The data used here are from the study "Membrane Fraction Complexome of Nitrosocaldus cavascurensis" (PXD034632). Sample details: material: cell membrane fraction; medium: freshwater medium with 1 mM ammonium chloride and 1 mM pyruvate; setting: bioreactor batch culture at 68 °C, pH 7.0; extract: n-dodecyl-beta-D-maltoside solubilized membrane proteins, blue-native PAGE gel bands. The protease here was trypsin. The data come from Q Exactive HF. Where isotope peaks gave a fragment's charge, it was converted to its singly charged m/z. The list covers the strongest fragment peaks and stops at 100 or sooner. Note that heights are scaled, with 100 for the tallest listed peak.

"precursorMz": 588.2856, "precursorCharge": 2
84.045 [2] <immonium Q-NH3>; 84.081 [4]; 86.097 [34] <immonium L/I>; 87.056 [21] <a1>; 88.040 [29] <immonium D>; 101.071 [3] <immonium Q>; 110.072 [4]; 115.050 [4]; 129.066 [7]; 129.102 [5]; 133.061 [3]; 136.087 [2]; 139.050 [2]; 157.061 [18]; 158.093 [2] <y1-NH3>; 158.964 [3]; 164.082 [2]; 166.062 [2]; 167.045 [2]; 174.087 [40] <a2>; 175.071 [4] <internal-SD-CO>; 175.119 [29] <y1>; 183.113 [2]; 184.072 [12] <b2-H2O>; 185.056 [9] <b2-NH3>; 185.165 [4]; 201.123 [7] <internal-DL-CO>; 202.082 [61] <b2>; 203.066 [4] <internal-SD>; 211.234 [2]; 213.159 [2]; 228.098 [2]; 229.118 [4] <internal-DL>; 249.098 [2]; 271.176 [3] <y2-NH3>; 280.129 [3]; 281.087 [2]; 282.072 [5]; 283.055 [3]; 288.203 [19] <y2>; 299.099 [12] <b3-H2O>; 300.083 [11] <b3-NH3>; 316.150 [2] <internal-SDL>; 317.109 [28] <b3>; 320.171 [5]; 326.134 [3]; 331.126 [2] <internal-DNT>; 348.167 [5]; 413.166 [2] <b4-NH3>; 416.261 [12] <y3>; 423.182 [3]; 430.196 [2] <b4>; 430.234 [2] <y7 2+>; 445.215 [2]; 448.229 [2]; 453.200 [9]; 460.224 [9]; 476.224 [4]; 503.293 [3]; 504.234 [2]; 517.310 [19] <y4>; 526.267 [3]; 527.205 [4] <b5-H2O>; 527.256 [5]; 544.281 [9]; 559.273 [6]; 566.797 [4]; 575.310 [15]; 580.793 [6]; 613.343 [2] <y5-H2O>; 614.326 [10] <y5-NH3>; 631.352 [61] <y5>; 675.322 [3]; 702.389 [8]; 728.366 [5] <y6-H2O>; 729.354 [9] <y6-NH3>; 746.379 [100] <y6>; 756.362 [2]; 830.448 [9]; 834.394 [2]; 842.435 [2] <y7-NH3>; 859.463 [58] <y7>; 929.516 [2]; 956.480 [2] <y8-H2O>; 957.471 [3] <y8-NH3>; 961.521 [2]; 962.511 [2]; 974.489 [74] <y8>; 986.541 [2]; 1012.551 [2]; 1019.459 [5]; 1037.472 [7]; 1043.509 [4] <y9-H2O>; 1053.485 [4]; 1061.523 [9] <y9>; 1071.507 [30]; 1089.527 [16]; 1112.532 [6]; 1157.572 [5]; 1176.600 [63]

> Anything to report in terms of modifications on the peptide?
No modifications to list.

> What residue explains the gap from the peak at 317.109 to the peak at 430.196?
Here the gap is 113.087, a match for leucine or isoleucine (L/I) with its residue mass of 113.084.

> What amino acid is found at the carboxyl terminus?
Arginine (R).

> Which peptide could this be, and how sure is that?
NSDLDNTQIR (99%)

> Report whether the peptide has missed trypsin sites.
None present.